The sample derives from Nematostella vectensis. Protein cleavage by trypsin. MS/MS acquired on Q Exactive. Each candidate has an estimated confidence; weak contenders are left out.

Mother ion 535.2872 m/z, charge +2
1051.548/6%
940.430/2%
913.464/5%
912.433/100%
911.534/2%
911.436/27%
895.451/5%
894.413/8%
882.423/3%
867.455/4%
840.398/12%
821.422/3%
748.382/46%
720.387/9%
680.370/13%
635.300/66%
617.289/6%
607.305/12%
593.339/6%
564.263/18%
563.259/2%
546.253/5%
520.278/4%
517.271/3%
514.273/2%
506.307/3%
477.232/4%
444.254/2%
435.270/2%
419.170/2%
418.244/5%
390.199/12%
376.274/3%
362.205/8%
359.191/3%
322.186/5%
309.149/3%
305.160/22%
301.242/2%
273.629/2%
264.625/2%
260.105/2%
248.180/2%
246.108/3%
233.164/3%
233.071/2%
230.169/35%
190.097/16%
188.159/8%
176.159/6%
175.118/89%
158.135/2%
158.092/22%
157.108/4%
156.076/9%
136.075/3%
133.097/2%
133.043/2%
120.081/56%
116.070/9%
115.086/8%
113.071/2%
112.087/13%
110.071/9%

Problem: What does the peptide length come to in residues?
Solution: Residues: 7.

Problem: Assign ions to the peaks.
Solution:
y1 +R	175.118
y2 +F	322.186
y3 +L	435.270
y4 +A	506.307
y5 +S	593.339
y6 +S	680.370
b1 +(tmt)-C(cam)	390.199
b2 +S	477.232
b3 +S	564.263
b4 +A	635.300
b5 +L	748.382
b6 +F	895.451
y1-18	157.108
y1-17	158.092
y2-17	305.160
y3-17	418.244
b3-18	546.253
b4-18	617.289
a1	362.205
a4	607.305
a5	720.387
a6	867.455
int. SSA	246.108
int. SSAL	359.191
R-17 immonium	112.087
F immonium	120.081
C(cam) immonium	133.043
intact tag	230.169

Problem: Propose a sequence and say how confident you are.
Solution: (tmt)-C(cam)SSALFR
How sure: 0.99
Lower-ranked matches: none close

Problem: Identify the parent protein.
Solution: Deoxyhypusine hydroxylase (NEMVEDRAFT_v1g167688, A7S8F4), residues 183 to 189.